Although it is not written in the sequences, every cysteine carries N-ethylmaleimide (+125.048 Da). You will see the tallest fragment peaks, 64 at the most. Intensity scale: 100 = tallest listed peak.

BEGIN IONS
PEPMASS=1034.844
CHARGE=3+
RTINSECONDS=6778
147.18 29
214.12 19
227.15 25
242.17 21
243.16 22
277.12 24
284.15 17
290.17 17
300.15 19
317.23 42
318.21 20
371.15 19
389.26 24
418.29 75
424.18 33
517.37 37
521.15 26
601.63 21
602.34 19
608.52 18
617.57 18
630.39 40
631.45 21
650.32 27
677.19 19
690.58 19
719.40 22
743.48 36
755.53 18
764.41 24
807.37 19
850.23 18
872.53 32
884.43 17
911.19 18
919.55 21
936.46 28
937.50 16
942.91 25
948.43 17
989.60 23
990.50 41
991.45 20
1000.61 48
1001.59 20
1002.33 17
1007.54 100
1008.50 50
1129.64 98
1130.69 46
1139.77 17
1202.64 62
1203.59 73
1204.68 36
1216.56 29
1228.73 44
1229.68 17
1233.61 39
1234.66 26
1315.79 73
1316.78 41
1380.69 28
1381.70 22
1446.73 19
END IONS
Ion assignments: y1 147.18 | y3 317.23 | y4 418.29 | y5 517.37 | y6 630.39 | y7 743.48 | y8 872.53 | y9 1000.61 | y10 1129.64 | y11 1228.73 | y12 1315.79 | y13 1446.73 | b3 389.26 | b7 807.37 | b8 936.46 | b9 1007.54 | b11 1233.61 | b11^2+ 617.57 | b12 1380.69 | b13^2+ 764.41 | y2-H2O 242.17 | y2-NH3 243.16 | y20-H2O^2+ 1139.77 | b3-H2O 371.15 | b6-NH3 719.40 | b8-NH3 919.55 | b9-H2O 989.60 | b9-NH3 990.50 | b11-NH3 1216.56 | b13-H2O^2+ 755.53 | a2 290.17 | y6 13C 631.45 | b8 13C 937.50 | b9-NH3 13C 991.45 | y9 13C 1001.59 | b9 13C 1008.50 | y10 13C 1130.69 | y11 13C 1229.68 | b11 13C 1234.66 | y12 13C 1316.78 | b12 13C 1381.70
Best hit: [Acetyl]-QFAPIHAEAPEFM[Oxidation]EMSVEQEILVTGIK (toss-up, 45%); else another sequence or form (toss-up, 55%)
Neutral mass: 3101.510 Da

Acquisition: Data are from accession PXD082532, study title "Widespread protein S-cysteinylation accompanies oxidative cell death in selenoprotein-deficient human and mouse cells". Species listed for the study: Homo sapiens and Mus musculus. Sample conditions: extract: in-gel tryptic digest. Protease for the digest: trypsin. MS/MS on Orbitrap Fusion Lumos, fragmentation by HCD. Fragment m/z values are accurate only to about 0.5.